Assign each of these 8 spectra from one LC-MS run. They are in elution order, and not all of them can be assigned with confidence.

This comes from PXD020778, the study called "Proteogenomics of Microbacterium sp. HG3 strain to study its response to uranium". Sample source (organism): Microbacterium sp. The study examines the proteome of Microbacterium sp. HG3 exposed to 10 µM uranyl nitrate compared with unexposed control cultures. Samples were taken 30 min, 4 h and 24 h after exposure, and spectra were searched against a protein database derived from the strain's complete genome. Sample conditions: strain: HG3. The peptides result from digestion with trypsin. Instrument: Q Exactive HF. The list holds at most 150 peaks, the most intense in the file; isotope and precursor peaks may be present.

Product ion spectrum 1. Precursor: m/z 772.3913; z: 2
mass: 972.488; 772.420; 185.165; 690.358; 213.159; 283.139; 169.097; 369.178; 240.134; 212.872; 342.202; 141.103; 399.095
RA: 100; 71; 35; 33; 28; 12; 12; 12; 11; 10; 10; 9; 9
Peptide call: LVETEPGQPSPYAR, probability 0.90
Calculated monoisotopic mass: 1542.7678 Da | Mass error: +0.1 ppm | Cleavages seen: 4 of 13 | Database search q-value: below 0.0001
Peak assignments:
a2+ 185.165
b2+ 213.159
int. PGQ 283.139
b3+ 342.202
y6+ 690.358
y9+ 972.488

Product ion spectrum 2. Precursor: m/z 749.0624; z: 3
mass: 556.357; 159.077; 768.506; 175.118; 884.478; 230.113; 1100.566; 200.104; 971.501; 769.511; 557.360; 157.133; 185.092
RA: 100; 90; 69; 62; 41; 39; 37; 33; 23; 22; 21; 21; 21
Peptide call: SAAQQSSGSGQQFNVVLPVGKR, probability 0.60; or none of these, probability 0.40
Peak assignments:
b2+ 159.077
y1+ 175.118
int. AQ 200.104
b3+ 230.113
y5+ 556.357
y5+ M+1 557.360
y7+ 768.506
y7+ M+1 769.511

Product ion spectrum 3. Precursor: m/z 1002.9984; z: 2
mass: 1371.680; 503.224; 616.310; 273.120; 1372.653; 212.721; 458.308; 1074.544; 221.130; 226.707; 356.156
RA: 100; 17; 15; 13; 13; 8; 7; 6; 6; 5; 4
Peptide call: TFSGGALPEAGDDTIDAIVR, probability 0.60; or none of these, probability 0.40
Peak assignments:
a2+ 221.130
int. SGGA 273.120
y4+ 458.308
b6-H2O+ 503.224
b7-H2O+ 616.310
y10+ 1074.544
y13+ 1371.680

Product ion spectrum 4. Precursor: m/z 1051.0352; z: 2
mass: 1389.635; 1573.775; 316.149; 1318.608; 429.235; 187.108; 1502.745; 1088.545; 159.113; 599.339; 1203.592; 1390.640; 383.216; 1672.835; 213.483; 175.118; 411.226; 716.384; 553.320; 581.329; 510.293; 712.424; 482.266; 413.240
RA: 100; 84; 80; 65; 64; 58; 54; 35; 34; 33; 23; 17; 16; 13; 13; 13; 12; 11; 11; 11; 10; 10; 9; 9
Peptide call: SVELVALADDTAAEYGIAHR, probability 0.99
Calculated monoisotopic mass: 2100.0487 Da | Mass error: +3.4 ppm | Cleavages seen: 13 of 19 | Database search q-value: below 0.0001
Peak assignments:
a2+ 159.113
y1+ 175.118
b2+ 187.108
b3+ 316.149
y3+ 383.216
b4-H2O+ 411.226
int. ELVA 413.240
b4+ 429.235
b5-H2O+ 510.293
y5+ 553.320
b6-H2O+ 581.329
b6+ 599.339
b7+ 712.424
y6+ 716.384
y10+ 1088.545
y11+ 1203.592
y12+ 1318.608
y13+ 1389.635
y13+ M+1 1390.640
y14+ 1502.745
y15+ 1573.775
y16+ 1672.835

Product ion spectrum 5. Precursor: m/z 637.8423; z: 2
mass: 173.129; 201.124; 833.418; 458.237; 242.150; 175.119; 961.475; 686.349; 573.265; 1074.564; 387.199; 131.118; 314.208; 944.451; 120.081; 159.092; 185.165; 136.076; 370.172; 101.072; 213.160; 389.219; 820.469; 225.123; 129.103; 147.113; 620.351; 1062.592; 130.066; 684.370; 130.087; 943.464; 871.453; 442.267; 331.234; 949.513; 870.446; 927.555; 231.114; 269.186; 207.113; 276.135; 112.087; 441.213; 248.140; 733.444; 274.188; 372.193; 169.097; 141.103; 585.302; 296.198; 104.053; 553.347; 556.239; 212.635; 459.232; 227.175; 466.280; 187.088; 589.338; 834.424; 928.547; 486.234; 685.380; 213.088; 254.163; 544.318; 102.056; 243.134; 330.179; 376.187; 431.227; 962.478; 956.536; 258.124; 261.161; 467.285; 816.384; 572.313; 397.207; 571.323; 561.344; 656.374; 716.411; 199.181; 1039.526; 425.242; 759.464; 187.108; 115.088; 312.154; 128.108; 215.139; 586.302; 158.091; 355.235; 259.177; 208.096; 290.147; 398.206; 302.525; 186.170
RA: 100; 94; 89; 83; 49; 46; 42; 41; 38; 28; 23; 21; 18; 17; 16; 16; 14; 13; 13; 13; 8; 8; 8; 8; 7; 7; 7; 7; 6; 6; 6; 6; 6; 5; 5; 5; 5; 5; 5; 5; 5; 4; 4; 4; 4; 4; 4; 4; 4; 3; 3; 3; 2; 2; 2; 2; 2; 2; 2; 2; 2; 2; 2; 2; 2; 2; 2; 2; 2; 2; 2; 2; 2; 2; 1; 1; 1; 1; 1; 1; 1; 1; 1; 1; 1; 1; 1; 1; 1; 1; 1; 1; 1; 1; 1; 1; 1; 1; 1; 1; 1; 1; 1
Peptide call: SLLQFLDAPDR, probability 0.99
Calculated monoisotopic mass: 1273.6667 Da | Mass error: +2.7 ppm | Cleavages seen: 9 of 10 | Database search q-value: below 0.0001
Peak assignments:
Q immonium 101.072
R-NH3 immonium 112.087
F immonium 120.081
int. AP-CO 141.103
y1-NH3+ 158.091
int. AP 169.097
a2+ 173.129
y1+ 175.119
int. LL-CO 199.181
b2+ 201.124
int. PD 213.088
int. LL 227.175
int. LQ 242.150
int. QF-CO 248.140
int. FL 261.161
int. QF 276.135
y2+ 290.147
b3-H2O+ 296.198
b3+ 314.208
int. LLQ 355.235
y3-NH3+ 370.172
int. FLD 376.187
y3+ 387.199
int. LQF 389.219
int. LDAP 397.207
b4-NH3+ 425.242
y4-NH3+ 441.213
b4+ 442.267
y4+ 458.237
y5-NH3+ 556.239
a5+ 561.344
b5-H2O+ 571.323
b5-NH3+ 572.313
y5+ 573.265
b5+ 589.338
y6+ 686.349
y7-NH3+ 816.384
y7+ 833.418
y7+ M+1 834.424
b8-NH3+ 871.453
y8-H2O+ 943.464
y8-NH3+ 944.451
y8+ 961.475
y8+ M+1 962.478
y9+ 1074.564

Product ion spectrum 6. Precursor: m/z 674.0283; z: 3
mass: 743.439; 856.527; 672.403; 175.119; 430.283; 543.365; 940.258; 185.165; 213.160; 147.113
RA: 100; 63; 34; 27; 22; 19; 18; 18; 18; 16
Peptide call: GAKQEDYASTLIAEIALAR, probability 0.90
Calculated monoisotopic mass: 2019.0637 Da | Mass error: -0.3 ppm | Cleavages seen: 6 of 18 | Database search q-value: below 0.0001
Peak assignments:
y1+ 175.119
y4+ 430.283
y5+ 543.365
y6+ 672.403
y7+ 743.439
y8+ 856.527

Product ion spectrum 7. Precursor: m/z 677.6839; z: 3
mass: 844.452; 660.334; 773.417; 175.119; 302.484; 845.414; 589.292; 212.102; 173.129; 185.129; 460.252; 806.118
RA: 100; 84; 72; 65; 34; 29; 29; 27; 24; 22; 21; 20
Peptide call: TGQTSAEAVAASLALAEVADR, probability 0.90
Calculated monoisotopic mass: 2030.0280 Da | Mass error: +0.9 ppm | Cleavages seen: 7 of 20 | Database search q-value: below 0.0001
Peak assignments:
y1+ 175.119
int. LA 185.129
y4+ 460.252
y5+ 589.292
y6+ 660.334
y7+ 773.417
y8+ 844.452
b9+ 845.414

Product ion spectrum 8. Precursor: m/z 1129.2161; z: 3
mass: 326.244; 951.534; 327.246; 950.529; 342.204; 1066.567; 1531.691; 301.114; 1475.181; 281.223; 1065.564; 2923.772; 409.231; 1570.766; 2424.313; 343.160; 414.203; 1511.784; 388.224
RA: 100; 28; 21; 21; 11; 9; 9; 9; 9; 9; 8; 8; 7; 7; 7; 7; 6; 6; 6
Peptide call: IVIIDNASEDDTTDVVDSFRDDIGTEIVYR, probability 0.60; or none of these, probability 0.40
Peak assignments:
int. DNA 301.114
b3+ 326.244
b3+ M+1 327.246
int. IID 342.204
int. IDN 343.160
y8+ 950.529
y9+ 1065.564
y9+ M+1 1066.567
b27++ 1475.181
y13+ 1570.766